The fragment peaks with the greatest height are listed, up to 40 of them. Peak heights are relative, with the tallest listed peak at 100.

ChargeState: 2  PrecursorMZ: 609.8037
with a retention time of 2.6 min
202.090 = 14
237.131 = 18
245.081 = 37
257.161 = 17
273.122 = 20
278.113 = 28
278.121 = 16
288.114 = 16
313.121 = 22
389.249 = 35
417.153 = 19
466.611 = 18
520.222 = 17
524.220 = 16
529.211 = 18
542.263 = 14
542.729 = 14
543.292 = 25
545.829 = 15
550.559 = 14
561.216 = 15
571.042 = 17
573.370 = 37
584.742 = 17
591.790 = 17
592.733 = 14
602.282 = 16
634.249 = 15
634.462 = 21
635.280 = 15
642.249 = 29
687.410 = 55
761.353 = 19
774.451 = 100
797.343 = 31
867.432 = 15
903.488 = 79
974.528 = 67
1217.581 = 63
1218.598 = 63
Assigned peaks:
- 245.081: b2
- 288.114: a3
- 389.249: y4
- 573.370: y6
- 687.410: y7
- 774.451: y8
- 903.488: y9
- 974.528: y10
- 1218.598: prec
Proposed sequence: DEAESNALKGGK
Match confidence: 99%
Alternatives: -
PTMs: none
Chemical formula: C49H83N15O21
Intensity explained: 45%
Measured neutral mass: 1217.593 Da
Termini: one end was not made by the enzyme
Stretches of unproven order: D1-E2, A7-L8, K9-K12

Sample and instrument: The sample was digested using trypsin. The instrument used was timsTOF Pro.